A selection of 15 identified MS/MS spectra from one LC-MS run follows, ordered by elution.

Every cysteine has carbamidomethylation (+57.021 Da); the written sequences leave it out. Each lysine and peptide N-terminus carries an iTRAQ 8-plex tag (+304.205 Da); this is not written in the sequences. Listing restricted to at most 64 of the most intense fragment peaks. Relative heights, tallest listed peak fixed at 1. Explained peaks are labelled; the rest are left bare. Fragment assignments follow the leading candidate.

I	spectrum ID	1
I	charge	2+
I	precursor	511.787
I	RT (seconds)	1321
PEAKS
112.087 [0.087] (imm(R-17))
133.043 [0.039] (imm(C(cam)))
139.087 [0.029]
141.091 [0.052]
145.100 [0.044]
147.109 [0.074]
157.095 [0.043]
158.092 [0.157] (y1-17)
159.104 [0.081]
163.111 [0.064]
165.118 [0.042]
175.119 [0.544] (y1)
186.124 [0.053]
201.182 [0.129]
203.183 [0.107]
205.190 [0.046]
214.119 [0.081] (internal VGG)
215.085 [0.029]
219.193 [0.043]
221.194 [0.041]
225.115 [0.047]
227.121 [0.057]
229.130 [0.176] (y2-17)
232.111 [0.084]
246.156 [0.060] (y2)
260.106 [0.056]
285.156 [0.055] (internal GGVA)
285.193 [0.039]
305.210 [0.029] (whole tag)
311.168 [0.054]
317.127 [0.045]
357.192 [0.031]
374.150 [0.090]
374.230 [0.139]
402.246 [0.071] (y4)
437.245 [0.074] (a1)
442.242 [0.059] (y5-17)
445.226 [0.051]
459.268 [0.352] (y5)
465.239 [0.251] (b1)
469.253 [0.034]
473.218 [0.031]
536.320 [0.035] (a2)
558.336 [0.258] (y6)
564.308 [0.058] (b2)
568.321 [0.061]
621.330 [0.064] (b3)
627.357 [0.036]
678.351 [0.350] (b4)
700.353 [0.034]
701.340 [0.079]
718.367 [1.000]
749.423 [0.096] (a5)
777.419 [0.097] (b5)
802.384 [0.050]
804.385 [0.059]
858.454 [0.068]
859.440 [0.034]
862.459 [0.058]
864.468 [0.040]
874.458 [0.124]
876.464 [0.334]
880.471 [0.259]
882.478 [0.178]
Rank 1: CVGGVAR
Est. probability: 0.99
Chemical formula: C35[13C]7H75N14[15N]O12S
Explained intensity: 42%

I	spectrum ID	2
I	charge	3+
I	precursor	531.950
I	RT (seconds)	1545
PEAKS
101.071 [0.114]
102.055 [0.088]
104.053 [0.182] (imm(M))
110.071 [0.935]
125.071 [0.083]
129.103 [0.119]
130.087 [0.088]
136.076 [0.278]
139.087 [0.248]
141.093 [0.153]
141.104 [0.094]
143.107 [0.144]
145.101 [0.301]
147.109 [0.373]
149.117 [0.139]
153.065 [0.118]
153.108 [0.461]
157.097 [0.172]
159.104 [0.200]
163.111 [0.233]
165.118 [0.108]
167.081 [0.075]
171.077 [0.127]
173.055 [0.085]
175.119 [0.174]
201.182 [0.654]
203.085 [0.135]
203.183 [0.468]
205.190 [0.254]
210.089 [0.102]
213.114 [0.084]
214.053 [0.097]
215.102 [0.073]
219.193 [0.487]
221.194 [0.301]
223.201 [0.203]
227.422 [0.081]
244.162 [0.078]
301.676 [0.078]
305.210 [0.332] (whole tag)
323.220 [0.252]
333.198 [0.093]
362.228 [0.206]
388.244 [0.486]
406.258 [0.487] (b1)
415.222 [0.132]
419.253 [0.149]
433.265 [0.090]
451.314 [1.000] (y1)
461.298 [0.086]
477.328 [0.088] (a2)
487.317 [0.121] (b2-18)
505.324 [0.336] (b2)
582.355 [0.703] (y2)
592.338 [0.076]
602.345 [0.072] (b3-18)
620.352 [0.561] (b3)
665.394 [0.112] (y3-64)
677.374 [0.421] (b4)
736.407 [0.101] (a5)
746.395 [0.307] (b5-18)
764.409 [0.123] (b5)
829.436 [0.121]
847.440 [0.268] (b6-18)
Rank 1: TVDGSTM[Oxidation]MK
Est. probability: 0.98
Chemical formula: C52[13C]14H116N16[15N]2O22S2
Explained intensity: 35%
Source protein: Paralemmin-1 (PALM, A0A8C2S6K1)

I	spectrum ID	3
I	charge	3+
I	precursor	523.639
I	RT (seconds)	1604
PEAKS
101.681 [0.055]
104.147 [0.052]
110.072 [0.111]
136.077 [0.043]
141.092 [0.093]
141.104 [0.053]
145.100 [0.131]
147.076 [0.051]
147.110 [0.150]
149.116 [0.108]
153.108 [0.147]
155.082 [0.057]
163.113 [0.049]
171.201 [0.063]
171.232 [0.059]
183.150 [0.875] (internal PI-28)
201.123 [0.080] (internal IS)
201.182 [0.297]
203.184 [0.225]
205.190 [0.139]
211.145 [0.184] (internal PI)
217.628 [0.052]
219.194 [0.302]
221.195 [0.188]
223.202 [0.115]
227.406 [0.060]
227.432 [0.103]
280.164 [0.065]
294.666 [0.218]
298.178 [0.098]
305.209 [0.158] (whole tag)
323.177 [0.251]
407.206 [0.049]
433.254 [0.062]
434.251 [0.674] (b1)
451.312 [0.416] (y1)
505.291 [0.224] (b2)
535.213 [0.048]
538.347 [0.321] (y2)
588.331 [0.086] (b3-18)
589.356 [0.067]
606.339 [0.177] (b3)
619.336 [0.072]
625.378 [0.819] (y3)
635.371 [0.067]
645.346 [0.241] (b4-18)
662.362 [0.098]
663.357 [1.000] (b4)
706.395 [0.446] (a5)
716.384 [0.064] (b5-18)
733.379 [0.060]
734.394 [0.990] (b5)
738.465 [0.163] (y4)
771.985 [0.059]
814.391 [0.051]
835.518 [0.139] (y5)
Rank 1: EATGAPISSK
Est. probability: 0.99
Chemical formula: C54[13C]14H117N17[15N]2O22
Explained intensity: 64%
Source protein: Androgen receptor (AR, A0A452FJ75)

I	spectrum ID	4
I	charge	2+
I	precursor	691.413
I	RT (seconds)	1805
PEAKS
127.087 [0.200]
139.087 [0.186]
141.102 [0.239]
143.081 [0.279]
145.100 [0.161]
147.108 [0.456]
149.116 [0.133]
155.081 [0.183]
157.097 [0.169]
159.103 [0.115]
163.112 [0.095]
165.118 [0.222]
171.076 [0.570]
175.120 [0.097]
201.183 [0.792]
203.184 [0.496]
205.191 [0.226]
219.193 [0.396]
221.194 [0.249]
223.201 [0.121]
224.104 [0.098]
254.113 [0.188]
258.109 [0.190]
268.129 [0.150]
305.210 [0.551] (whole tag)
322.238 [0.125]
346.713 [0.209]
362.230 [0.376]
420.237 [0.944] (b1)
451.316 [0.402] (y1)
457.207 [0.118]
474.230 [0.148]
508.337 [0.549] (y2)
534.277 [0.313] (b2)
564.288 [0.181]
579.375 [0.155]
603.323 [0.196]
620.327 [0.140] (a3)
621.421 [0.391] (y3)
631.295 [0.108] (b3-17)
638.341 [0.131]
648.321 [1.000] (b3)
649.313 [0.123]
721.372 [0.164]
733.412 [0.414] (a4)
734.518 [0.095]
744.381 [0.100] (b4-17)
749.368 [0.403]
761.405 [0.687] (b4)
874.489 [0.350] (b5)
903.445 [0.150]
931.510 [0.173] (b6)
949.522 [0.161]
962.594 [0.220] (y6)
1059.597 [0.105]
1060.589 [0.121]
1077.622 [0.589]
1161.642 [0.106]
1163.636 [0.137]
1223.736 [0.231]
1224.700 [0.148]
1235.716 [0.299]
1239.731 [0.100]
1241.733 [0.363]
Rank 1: DNNLLGK
Est. probability: 0.99
Chemical formula: C46[13C]14H104N16[15N]2O18
Explained intensity: 37%

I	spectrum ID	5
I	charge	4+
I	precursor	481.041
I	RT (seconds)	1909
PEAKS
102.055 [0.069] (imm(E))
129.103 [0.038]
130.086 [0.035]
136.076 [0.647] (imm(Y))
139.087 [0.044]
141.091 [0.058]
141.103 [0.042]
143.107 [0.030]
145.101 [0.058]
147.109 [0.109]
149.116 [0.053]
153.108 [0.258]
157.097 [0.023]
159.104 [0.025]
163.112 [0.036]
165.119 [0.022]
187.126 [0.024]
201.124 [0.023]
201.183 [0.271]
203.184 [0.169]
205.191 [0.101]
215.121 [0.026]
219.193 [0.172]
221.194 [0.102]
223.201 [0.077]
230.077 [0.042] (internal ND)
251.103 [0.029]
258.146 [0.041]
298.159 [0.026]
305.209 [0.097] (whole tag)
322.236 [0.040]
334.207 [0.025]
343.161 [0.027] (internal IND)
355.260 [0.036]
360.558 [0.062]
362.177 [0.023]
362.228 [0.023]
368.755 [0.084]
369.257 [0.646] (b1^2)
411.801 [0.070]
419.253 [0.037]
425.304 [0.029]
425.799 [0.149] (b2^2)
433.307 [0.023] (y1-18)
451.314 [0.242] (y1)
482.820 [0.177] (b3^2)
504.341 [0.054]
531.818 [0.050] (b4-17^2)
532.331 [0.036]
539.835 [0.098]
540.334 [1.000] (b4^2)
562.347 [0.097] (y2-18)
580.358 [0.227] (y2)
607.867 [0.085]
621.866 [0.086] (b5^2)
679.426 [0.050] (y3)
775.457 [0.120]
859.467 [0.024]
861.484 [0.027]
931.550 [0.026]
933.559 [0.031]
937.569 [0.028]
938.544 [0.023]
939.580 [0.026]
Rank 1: KINDYVEK
Est. probability: 0.99
Chemical formula: C66[13C]21H145N20[15N]3O24
Explained intensity: 56%

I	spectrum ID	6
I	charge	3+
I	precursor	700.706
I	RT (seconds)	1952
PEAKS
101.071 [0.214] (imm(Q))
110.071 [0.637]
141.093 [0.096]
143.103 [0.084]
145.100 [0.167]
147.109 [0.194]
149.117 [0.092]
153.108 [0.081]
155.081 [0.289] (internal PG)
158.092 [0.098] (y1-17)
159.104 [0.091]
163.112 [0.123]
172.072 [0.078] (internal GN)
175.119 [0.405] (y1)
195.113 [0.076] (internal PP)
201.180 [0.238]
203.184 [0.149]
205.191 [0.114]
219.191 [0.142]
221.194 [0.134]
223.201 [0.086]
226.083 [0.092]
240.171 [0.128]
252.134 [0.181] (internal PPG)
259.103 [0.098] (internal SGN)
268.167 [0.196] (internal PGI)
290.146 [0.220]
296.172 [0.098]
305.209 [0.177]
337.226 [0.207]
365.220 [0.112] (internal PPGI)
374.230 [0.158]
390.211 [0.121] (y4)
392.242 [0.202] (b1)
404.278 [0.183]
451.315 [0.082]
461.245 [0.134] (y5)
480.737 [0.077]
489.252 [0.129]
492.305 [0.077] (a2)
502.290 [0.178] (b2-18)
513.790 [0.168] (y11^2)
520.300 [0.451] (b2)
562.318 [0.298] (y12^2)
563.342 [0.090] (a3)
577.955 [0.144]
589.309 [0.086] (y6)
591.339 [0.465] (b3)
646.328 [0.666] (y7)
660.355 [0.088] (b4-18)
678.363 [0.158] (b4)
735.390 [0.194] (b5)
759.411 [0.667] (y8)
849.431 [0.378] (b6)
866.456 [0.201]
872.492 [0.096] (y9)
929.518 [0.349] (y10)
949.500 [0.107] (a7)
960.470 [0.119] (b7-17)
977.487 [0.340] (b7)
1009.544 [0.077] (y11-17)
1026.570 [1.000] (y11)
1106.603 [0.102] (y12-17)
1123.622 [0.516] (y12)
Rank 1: SQASGNQPPGILGQAGSAR
Est. probability: 0.99
Chemical formula: C80[13C]7H146N29[15N]O30
Explained intensity: 67%
Source protein: Nuclear receptor coactivator 5 (NCOA5, A0A8C2RW77)

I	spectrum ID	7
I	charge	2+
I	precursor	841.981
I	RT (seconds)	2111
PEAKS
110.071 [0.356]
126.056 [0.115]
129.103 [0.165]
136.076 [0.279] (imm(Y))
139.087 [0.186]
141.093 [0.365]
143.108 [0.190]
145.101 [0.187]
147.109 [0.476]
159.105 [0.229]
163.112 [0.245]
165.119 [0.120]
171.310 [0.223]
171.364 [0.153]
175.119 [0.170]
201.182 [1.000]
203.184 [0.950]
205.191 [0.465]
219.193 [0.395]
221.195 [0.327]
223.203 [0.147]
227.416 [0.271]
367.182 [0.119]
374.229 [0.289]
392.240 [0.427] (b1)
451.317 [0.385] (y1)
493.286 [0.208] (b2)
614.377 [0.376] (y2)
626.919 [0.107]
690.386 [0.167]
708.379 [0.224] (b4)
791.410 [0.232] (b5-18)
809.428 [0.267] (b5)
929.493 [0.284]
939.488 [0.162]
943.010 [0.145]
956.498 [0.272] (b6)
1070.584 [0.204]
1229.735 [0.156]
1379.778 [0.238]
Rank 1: STSQTFIYK
Est. probability: 0.99
Chemical formula: C63[13C]14H123N17[15N]2O22
Explained intensity: 24%

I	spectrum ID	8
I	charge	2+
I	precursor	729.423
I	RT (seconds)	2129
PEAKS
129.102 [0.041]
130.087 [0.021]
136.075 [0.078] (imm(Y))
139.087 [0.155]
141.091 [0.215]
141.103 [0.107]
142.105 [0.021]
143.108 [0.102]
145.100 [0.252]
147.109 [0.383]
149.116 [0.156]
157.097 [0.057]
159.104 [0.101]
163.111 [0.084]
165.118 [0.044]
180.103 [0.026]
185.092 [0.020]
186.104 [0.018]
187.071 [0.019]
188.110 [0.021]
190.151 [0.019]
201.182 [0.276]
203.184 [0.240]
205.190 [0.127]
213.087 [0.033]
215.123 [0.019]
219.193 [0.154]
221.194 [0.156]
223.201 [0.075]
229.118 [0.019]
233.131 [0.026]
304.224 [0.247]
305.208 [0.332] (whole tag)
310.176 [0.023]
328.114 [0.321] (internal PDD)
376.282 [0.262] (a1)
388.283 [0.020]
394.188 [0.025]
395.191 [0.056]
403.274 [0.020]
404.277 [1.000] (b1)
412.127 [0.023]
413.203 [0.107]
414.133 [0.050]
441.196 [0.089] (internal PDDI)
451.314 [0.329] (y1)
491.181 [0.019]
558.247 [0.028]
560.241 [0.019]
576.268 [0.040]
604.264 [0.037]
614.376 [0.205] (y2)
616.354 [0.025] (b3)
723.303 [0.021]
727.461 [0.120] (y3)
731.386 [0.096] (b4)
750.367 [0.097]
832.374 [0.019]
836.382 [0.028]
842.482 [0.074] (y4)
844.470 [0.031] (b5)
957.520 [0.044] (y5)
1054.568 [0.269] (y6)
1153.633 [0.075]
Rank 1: VPDDIYK
Est. probability: 0.99
Chemical formula: C53[13C]14H108N14[15N]2O19
Explained intensity: 45%
Source protein: 26S proteasome non-ATPase regulatory subunit 2 (PSMD2, A0A8C2PKU2)

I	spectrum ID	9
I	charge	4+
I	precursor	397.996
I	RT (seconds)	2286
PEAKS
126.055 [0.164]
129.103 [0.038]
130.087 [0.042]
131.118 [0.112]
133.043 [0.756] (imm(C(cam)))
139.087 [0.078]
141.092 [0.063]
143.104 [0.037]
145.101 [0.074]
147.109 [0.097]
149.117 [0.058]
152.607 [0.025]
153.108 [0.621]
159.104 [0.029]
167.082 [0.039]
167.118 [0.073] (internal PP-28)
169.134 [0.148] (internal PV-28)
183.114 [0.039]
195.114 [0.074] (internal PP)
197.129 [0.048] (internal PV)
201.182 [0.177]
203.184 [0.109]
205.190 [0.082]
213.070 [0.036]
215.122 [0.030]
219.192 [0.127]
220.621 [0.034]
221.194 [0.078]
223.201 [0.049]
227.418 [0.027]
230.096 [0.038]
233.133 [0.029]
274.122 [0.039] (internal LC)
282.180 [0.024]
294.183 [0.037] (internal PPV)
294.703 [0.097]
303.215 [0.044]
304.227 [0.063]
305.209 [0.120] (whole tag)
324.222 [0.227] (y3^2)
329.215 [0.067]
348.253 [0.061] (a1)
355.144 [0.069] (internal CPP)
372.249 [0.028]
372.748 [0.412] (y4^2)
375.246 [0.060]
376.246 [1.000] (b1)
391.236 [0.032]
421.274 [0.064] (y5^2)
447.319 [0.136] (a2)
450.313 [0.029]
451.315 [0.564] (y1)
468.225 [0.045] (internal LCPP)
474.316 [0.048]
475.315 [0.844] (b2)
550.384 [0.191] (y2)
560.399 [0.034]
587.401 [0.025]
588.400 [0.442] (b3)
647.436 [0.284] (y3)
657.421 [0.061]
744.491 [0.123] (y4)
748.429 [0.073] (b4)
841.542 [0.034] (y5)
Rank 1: AVLCPPPVK
Est. probability: 0.99
Chemical formula: C59[13C]14H125N17[15N]2O17S
Explained intensity: 67%

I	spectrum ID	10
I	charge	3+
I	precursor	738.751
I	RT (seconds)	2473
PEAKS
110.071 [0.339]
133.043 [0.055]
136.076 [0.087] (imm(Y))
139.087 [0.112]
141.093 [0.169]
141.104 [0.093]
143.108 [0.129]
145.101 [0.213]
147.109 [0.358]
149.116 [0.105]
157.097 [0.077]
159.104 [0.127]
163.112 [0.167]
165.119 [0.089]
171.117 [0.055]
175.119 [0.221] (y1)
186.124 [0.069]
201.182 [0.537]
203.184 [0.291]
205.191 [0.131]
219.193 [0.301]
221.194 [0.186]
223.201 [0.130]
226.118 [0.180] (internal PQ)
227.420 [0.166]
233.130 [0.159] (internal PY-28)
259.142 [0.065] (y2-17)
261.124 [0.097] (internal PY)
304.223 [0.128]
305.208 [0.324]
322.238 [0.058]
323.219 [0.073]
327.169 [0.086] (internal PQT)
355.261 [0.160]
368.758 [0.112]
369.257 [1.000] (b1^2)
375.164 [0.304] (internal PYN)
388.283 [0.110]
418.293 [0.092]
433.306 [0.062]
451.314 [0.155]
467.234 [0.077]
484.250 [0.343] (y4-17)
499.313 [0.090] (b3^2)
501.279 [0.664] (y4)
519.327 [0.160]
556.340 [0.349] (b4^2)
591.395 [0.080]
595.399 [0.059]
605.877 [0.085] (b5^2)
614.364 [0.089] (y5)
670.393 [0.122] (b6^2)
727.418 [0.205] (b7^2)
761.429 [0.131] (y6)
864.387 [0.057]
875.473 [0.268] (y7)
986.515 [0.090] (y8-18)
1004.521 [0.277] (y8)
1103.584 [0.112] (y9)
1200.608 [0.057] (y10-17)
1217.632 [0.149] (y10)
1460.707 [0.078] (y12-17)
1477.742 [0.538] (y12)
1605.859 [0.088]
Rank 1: KPYNVENFIPQTR
Est. probability: 0.99
Chemical formula: C87[13C]14H160N26[15N]2O27
Explained intensity: 51%

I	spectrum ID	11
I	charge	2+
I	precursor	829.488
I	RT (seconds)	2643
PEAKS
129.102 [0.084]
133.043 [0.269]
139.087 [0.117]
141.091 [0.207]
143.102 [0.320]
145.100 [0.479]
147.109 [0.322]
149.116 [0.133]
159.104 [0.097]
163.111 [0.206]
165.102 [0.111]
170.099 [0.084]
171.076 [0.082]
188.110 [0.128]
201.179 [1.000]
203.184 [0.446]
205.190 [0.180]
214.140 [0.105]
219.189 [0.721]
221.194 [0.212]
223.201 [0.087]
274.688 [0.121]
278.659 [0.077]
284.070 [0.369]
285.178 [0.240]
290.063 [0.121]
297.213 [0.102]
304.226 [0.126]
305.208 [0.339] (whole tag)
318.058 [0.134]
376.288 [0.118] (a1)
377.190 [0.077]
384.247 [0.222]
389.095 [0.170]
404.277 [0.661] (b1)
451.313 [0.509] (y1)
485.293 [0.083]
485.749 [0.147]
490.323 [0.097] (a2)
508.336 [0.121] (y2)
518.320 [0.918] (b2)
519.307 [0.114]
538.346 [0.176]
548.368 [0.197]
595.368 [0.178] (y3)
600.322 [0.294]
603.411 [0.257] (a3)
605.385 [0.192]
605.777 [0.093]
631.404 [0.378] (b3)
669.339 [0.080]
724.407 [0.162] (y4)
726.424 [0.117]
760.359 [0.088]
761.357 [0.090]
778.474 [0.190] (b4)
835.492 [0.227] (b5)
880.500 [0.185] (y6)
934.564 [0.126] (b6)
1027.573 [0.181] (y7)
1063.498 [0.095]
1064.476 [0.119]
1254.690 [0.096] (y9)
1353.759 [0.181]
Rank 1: VNIFGVESGK
Est. probability: 0.99
Chemical formula: C61[13C]14H124N18[15N]2O21
Explained intensity: 34%

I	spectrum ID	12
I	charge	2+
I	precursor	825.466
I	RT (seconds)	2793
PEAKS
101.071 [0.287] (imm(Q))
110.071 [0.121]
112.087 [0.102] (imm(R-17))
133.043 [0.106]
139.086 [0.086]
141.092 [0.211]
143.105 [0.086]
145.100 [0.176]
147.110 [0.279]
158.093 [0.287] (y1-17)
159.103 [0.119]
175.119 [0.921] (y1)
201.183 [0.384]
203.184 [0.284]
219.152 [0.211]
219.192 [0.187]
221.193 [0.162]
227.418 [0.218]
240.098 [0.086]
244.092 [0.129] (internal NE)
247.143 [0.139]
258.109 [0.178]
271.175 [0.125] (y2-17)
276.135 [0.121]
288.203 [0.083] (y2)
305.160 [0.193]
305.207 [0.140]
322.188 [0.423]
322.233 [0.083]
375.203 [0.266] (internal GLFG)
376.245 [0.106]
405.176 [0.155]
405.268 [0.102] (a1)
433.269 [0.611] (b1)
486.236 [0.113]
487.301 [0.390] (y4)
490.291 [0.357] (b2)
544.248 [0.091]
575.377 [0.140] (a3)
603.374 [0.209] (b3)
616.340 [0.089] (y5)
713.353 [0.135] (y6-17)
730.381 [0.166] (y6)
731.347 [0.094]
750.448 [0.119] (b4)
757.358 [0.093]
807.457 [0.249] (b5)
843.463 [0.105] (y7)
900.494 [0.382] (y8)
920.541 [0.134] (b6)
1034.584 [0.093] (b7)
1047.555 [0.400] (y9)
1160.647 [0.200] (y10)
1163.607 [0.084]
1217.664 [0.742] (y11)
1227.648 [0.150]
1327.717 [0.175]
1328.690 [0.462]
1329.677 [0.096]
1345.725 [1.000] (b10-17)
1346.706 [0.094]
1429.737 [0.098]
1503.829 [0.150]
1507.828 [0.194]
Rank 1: QGLFGLNEAQLR
Est. probability: 0.99
Chemical formula: C66[13C]7H120N21[15N]O21
Explained intensity: 56%

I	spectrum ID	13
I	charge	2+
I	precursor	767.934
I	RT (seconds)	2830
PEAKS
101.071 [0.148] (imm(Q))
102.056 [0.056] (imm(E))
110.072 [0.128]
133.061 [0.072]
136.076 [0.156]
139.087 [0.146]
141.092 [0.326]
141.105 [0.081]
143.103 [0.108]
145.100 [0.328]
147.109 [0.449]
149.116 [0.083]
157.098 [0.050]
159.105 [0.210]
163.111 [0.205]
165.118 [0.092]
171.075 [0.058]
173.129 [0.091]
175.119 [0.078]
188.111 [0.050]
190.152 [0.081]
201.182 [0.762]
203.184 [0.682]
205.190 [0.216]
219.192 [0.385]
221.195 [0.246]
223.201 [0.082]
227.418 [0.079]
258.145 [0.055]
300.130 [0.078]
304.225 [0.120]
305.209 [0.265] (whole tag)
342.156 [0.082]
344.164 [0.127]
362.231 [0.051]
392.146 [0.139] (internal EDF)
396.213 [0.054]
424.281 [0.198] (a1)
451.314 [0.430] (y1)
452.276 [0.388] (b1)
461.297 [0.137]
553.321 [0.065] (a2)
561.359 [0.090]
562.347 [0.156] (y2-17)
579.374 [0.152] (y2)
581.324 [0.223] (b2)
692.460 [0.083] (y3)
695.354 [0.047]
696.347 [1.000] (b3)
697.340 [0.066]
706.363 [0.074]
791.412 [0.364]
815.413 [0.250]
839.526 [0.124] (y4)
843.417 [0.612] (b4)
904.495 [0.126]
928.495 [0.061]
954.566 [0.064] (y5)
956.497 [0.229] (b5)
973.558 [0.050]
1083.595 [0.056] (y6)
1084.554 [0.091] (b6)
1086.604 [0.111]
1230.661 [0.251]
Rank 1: FEDFIQK
Est. probability: 0.99
Chemical formula: C58[13C]14H111N15[15N]2O19
Explained intensity: 38%

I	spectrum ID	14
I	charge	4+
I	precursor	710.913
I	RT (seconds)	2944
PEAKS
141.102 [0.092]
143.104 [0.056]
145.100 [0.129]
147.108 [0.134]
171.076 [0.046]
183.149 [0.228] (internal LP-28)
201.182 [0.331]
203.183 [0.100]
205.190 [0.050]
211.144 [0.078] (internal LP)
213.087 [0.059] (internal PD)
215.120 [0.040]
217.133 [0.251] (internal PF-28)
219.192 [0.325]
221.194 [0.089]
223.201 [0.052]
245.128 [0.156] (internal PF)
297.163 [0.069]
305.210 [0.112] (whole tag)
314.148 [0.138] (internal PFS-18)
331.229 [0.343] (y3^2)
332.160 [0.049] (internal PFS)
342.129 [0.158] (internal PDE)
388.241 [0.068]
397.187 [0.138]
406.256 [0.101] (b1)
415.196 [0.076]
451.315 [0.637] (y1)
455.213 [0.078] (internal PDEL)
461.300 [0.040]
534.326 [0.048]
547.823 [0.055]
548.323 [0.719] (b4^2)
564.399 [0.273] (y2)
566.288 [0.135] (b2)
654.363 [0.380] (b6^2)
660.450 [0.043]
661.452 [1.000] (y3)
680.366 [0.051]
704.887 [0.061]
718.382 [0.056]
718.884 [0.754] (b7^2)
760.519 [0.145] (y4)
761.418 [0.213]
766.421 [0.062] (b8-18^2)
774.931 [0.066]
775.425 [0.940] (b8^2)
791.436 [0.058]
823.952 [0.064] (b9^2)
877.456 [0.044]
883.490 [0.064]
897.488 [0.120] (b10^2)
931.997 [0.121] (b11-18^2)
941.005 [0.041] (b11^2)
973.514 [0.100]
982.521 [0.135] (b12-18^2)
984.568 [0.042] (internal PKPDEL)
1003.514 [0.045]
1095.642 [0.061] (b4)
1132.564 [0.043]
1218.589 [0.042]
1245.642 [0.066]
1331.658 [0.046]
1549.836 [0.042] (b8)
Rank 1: TCPKPDELPFSTVVPLK
Est. probability: 0.99
Chemical formula: C109[13C]21H214N29[15N]3O35S
Explained intensity: 72%
Source protein: Beta-2-glycoprotein 1 (APOH, A0A452FXZ3)

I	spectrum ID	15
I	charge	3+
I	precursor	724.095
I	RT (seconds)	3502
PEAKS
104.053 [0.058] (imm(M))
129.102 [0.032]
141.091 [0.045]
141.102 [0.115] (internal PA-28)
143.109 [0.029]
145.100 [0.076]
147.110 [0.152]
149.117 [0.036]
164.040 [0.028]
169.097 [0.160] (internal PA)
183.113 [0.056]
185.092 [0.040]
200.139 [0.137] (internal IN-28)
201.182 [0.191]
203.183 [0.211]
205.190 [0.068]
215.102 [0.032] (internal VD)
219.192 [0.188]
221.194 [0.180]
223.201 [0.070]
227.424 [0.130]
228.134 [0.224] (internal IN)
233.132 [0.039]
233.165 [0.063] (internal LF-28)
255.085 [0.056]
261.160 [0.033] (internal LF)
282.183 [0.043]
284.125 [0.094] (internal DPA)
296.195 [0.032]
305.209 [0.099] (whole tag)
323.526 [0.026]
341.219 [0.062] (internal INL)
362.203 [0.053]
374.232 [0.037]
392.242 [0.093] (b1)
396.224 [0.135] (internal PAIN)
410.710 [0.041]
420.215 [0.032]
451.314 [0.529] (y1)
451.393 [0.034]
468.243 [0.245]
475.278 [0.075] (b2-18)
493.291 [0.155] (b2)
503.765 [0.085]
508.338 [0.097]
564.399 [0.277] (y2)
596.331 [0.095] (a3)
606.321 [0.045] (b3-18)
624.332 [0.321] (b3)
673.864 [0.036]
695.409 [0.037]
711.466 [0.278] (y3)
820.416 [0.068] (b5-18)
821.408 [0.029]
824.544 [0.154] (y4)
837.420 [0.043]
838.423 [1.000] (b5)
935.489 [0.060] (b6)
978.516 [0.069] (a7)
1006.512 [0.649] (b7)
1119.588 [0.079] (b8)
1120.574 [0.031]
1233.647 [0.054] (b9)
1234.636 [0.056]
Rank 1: STMVDPAINLLFLK
Est. probability: 0.99
Chemical formula: C86[13C]14H168N22[15N]2O26S
Explained intensity: 67%
Source protein: Pre-mRNA-splicing regulator WTAP (WTAP, A0A452G7K8)

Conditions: The sample was prepared from Capra hircus. Sample conditions: strain: Anhui white goat; material: ovary; itraq mix: prepubertal and pubertal ovaries. Digestion was done with trypsin. The instrument used was Q Exactive HF.